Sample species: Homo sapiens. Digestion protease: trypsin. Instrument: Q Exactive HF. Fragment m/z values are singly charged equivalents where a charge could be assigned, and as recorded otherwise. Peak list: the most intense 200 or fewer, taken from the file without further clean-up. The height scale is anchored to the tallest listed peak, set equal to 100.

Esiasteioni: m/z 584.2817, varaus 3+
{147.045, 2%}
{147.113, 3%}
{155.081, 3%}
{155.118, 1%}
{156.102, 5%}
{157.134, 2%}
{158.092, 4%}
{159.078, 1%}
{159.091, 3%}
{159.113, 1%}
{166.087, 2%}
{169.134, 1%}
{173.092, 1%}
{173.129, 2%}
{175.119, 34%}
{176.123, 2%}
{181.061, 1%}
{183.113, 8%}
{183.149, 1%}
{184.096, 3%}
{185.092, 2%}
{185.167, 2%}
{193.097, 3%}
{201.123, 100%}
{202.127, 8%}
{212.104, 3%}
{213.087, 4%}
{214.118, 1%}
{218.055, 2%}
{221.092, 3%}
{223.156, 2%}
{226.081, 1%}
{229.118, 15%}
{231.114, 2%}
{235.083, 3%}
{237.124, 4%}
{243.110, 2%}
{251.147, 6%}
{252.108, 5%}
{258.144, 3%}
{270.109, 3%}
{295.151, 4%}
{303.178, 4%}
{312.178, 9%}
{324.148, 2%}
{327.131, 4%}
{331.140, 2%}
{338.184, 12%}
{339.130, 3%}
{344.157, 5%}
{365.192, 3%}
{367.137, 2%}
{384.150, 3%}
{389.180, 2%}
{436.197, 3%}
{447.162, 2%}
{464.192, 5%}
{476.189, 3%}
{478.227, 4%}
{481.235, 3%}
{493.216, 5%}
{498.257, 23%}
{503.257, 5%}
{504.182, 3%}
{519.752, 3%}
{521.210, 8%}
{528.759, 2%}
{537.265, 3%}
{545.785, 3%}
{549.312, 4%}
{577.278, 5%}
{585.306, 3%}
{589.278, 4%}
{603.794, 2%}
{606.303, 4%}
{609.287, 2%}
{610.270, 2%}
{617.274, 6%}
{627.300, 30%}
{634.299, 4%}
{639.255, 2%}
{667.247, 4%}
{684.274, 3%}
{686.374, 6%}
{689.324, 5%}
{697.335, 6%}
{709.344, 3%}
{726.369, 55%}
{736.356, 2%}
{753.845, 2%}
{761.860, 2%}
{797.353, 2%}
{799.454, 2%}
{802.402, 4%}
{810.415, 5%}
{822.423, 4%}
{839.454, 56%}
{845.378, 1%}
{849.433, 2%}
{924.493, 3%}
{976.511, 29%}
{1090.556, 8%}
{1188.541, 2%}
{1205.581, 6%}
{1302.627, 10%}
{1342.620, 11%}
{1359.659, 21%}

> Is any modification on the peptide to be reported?
Negative.

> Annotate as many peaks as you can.
175.119 [y1+] | 312.178 [y2+] | 498.257 [y3+] | 627.300 [y4+] | 726.369 [y5+] | 839.454 [y6+] | 976.511 [y7+] | 1090.556 [y8+] | 545.785 [y8++] | 1205.581 [y9+] | 1302.627 [y10+] | 1359.659 [y11+] | 761.860 [y12++] | 229.118 [b2+] | 158.092 [y1-NH3+] | 295.151 [y2-NH3+] | 481.235 [y3-NH3+] | 609.287 [y4-H2O+] | 610.270 [y4-NH3+] | 709.344 [y5-NH3+] | 822.423 [y6-NH3+] | 537.265 [y8-NH3++] | 1342.620 [y11-NH3+] | 201.123 [a2+] | 155.081 [GP internal] | 185.092 [PD-CO internal] | 193.097 [YG-CO internal] | 213.087 [PD internal] | 221.092 [YG internal] | 252.108 [NH internal] | 270.109 [GPD internal] | 324.148 [WH internal] | 327.131 [PDN internal] | 365.192 [NHL internal] | 367.137 [DNH internal] | 384.150 [GPDN internal] | 464.192 [PDNH internal] | 159.091 [W immonium] | 176.123 [y1+ 13C] | 202.127 [a2+ 13C]

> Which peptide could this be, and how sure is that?
DLYGPDNHLVEWHR
Probability: 0.99
Lower-ranked matches: nothing close

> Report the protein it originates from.
SWI/SNF-related matrix-associated actin-dependent regulator of chromatin subfamily D member 1 (SMARCD1, Q96GM5), residues 247 to 260 (shared; other genes: 1).

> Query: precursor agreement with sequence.
The theoretical m/z is 584.2814, which gives an error of +0.5 ppm.

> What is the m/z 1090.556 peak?
The peak at m/z 1090.556 belongs to y8+, i.e. the last 8 residues (NHLVEWHR), charge 1+.